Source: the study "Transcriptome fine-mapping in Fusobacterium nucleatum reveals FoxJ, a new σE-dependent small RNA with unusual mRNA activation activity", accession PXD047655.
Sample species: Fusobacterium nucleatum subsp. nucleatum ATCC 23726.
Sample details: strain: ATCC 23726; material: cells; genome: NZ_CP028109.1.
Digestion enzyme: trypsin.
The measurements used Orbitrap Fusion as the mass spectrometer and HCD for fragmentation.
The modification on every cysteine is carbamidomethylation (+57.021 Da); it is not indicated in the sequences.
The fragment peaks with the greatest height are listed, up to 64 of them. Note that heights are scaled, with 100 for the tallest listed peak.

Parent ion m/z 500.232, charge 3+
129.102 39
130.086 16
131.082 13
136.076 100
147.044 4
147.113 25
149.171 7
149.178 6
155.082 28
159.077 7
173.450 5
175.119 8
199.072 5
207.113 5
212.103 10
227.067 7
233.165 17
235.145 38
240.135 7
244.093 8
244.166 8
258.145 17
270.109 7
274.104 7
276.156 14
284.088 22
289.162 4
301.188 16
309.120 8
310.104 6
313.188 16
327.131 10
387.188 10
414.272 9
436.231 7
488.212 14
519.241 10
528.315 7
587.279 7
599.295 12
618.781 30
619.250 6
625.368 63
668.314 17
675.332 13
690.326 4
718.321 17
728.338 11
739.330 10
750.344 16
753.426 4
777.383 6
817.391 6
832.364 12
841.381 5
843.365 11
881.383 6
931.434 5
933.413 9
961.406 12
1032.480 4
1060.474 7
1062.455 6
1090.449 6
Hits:
  YVSREDMVNEEK 0.99
Modifications: none
Formula: C62H99N17O24S
Monoisotopic mass: 1497.6770 Da
Species: Fusobacterium nucleatum
Neutral mass: 1497.674 Da
Peaks accounted for: 129.102 y1-H2O, 130.086 y1-NH3, 136.076 Y immonium, 147.113 y1, 235.145 a2, 258.145 y2-H2O, 276.156 y2, 387.188 y3-H2O, 488.212 y8-H2O^2+, 519.241 y4, 618.781 y10^2+, 668.314 y11^2+, 750.344 b6, 881.383 b7
Further peaks fit a co-eluting peptide: EDGAPNIGPK, 2+, precursor 499.25. Ions: 244.166 y2, 301.188 y3, 414.272 y4, 528.315 y5, 625.368 y6, 753.426 y8